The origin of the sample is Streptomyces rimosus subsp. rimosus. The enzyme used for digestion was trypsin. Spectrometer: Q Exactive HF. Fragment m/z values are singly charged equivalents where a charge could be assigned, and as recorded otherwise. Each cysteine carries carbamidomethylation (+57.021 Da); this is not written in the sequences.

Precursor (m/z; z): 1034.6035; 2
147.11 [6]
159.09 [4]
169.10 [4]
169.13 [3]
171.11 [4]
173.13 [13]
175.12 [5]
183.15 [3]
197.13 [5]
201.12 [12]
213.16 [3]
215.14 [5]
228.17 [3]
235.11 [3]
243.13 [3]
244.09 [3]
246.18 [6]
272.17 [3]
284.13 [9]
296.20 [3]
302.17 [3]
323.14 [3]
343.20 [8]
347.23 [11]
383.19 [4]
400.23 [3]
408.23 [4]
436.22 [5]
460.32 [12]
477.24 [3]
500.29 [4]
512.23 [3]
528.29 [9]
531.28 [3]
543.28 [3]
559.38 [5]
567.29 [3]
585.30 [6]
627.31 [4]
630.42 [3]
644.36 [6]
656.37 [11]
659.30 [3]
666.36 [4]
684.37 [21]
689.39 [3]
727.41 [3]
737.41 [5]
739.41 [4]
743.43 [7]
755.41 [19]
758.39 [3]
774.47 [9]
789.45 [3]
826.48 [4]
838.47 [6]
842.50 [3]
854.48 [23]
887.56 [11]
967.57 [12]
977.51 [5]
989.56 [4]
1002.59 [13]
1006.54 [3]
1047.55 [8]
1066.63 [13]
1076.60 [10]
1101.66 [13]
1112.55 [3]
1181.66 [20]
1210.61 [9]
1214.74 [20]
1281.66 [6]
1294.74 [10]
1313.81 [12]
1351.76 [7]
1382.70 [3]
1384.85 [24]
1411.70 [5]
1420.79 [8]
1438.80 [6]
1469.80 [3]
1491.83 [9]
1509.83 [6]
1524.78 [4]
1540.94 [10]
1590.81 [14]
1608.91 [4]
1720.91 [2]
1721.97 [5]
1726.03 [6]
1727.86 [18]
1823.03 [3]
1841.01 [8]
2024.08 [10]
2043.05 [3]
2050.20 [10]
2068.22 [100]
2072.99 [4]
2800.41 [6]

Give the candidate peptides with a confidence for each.
KVDGGAGVAVLVDLGSAVLTVK [99%]

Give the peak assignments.
y1 147.11
internal-VA 171.11
internal-TV-CO 173.13
internal-LT-H2O 197.13
internal-TV 201.12
internal-VL 213.16
internal-LT 215.14
b2 228.17
y2 246.18
b3 343.20
y3 347.23
b4-NH3 383.19
b4 400.23
y4 460.32
b6 528.29
y5 559.38
b7-H2O 567.29
b7 585.30
y6 630.42
a8 656.37
b8-H2O 666.36
b8 684.37
a9 727.41
b9 755.41
y8 774.47
y18-NH3(2+) 826.48
b10 854.48
y9 887.56
b11 967.57
y10 1002.59
b12 1066.63
y11 1101.66
b13 1181.66
y12 1214.74
b14 1294.74
y13 1313.81
b15 1351.76
y14 1384.85
b16-H2O 1420.79
b16 1438.80
b17-H2O 1491.83
b17 1509.83
y16 1540.94
b18 1608.91
b19 1721.97
y19 1726.03
b20 1823.03
precursor 2068.22

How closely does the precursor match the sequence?
m/z calculated: 1034.6043. Resulting error: -0.7 ppm.

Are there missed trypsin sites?
n = 1; after K1.